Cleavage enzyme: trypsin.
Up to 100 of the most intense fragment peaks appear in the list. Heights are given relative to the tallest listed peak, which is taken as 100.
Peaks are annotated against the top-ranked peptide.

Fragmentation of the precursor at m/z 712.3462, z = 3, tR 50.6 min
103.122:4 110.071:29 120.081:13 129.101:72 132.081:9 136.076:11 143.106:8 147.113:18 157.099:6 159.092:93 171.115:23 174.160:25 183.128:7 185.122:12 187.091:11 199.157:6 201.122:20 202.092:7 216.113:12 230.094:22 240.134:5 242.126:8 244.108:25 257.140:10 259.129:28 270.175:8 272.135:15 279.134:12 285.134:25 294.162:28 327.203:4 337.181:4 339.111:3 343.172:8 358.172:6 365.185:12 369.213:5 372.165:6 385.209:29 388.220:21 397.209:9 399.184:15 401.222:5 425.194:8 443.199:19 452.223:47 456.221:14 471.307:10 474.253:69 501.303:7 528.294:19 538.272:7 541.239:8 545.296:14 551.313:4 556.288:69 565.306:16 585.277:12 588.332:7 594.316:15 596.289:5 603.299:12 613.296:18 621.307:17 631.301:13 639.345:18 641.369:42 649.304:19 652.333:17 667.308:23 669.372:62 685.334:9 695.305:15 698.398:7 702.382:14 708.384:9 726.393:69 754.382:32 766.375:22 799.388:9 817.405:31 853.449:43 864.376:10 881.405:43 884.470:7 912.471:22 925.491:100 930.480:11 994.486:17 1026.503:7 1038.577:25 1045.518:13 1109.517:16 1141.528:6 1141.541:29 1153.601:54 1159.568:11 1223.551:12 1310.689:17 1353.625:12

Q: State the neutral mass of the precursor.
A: 2134.017 Da, calculated as (m/z − 1.00728) × 3.

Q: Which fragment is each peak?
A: 147.113 (y1) | 365.185 (y3) | 565.306 (y5) | 652.333 (y6) | 766.375 (y7) | 881.405 (y8) | 994.486 (y9) | 1109.517 (y10) | 1223.551 (y11) | 285.134 (b2) | 372.165 (b3) | 443.199 (b4) | 556.288 (b5) | 669.372 (b6) | 726.393 (b7) | 912.471 (b8) | 1141.541 (b10) | 685.334 (b12^2) | 129.101 (y1-H2O) | 388.220 (y4-CH4SO) | 501.303 (y5-CH4SO) | 588.332 (y6-CH4SO) | 702.382 (y7-CH4SO) | 817.405 (y8-CH4SO) | 864.376 (y8-NH3) | 1045.518 (y10-CH4SO) | 425.194 (b4-H2O) | 538.272 (b5-H2O) | 708.384 (b7-H2O) | 257.140 (a2) | 528.294 (a5) | 698.398 (a7) | 110.071 (imm. H) | 120.081 (imm. F) | 159.092 (imm. W)

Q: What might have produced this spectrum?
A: HFSALIGWNDLDNSISAM[Oxidation]K, probability 99%

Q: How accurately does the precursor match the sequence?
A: Using the theoretical m/z of 712.3457, one obtains an error of +0.7 ppm.

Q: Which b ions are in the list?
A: b2, b3, b4, b5, b6, b7, b8, b10 and b12.